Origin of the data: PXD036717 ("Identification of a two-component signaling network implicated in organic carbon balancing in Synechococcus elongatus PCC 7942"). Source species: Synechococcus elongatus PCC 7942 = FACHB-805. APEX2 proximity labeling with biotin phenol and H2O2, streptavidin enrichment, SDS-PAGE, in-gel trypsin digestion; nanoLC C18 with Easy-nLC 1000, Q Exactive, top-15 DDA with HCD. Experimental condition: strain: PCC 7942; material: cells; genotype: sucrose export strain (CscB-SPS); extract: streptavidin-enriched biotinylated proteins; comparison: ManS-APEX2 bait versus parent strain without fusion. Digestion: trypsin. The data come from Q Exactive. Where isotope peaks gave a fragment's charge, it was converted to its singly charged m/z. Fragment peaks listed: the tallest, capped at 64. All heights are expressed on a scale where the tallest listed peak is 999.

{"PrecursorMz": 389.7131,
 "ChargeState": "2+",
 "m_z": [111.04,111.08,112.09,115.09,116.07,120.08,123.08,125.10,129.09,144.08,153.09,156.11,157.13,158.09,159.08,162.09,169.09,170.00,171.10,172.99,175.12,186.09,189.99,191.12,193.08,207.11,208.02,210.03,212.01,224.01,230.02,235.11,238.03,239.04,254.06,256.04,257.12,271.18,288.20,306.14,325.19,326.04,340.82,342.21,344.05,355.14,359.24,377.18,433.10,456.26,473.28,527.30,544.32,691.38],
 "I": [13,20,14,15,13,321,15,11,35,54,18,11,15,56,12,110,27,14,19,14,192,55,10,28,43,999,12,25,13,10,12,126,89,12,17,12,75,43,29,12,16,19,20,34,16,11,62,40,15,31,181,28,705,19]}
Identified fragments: y1 = 175.12, y2 = 288.20, y3 = 359.24, y4 = 473.28, y5 = 544.32, y6 = 691.38, b2 = 235.11, b3 = 306.14, y1-NH3 = 158.09, y2-NH3 = 271.18, y3-NH3 = 342.21, y4-NH3 = 456.26, y5-NH3 = 527.30, a2 = 207.11, internal AN = 186.09, internal ANA = 257.12, imm. R-NH3 = 112.09, imm. F = 120.08
Peptide matches:
- SFANALR (prob. 99%)
Modifications: none
Chemical formula: C34H55N11O10
Calculated mass: 777.4133 Da
Bonds covered: 6 of 6